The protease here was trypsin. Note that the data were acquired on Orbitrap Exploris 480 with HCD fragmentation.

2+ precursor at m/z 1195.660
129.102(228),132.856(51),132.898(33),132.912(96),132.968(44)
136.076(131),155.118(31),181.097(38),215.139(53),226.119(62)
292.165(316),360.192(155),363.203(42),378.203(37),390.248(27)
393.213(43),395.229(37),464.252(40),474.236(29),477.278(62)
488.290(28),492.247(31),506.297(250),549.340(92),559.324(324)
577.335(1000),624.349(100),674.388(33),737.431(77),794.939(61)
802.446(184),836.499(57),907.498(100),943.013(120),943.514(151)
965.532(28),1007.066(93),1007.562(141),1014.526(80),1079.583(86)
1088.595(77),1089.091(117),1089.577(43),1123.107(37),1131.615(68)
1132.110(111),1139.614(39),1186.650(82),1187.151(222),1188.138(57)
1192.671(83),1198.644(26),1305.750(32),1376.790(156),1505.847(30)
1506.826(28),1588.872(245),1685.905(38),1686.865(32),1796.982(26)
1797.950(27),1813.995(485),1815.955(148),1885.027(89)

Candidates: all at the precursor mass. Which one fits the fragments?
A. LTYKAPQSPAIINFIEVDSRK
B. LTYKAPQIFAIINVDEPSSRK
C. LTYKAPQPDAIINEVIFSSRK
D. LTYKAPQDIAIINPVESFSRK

C = LTYKAPQPDAIINEVIFSSRK.

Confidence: almost certain
Fragment matches: 390.248 [y3], 477.278 [y4], 624.349 [y5], 737.431 [y6], 836.499 [y7], 1079.583 [y9], 1192.671 [y10], 1305.750 [y11], 1376.790 [y12], 1588.872 [y14], 794.939 [y14++], 1813.995 [y16], 907.498 [y16++], 1885.027 [y17], 943.013 [y17++], 1007.066 [y18++], 1088.595 [y19++], 215.139 [b2], 378.203 [b3], 506.297 [b4], 577.335 [b5], 674.388 [b6], 802.446 [b7], 1014.526 [b9], 1198.644 [b11], 129.102 [y1-H2O], 360.192 [b3-H2O], 488.290 [b4-H2O], 559.324 [b5-H2O], 549.340 [a5], 1186.650 [p-H2O++], 1187.151 [p-NH3++], 226.119 [int(PQ)], 292.165 [int(YK)], 363.203 [int(YKA)], 393.213 [int(TYK)], 464.252 [int(TYKA)], 136.076 [immonium Y], 943.514 [y17++ isotope], 1007.562 [y18++ isotope], 1089.091 [y19++ isotope]